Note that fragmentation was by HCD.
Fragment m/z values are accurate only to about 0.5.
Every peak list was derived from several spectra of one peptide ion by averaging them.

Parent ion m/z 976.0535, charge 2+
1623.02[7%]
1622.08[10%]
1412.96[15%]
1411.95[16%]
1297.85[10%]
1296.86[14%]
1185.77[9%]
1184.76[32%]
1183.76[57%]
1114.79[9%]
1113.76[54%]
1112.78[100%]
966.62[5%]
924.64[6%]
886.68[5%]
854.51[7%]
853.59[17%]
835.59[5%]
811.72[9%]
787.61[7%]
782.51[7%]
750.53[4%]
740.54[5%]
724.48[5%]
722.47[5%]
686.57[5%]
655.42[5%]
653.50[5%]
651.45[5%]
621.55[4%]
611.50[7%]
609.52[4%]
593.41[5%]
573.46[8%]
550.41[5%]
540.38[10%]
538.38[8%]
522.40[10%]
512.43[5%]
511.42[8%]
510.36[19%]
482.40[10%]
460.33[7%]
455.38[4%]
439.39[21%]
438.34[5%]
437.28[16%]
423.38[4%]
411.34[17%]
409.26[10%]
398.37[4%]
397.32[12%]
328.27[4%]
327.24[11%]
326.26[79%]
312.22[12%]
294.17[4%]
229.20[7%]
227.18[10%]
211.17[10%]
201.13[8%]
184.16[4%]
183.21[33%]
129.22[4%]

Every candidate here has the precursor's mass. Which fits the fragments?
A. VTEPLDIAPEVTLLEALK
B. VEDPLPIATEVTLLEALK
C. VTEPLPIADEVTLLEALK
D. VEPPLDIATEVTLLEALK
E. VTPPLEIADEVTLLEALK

A

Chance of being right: 0.99
Fragment assignments: 1112.78 = y10, 1183.76 = y11, 1113.76 = y10 isotope, 183.21 = b2-H2O, 1184.76 = y11 isotope, 1411.95 = y13, 1412.96 = y13 isotope, 1296.86 = y12, 312.22 = b3-H2O, 540.38 = b5, 522.40 = b5-H2O, 409.26 = b4-H2O, 1297.85 = y12 isotope, 1622.08 = y15, 811.72 = y15(2+), 573.46 = y5, 201.13 = b2, 460.33 = y4, 1623.02 = y15 isotope, 787.61 = y7, 740.54 = a7, 886.68 = y8, 655.42 = b6, 686.57 = y6, 750.53 = b7-H2O, 129.22 = y1-H2O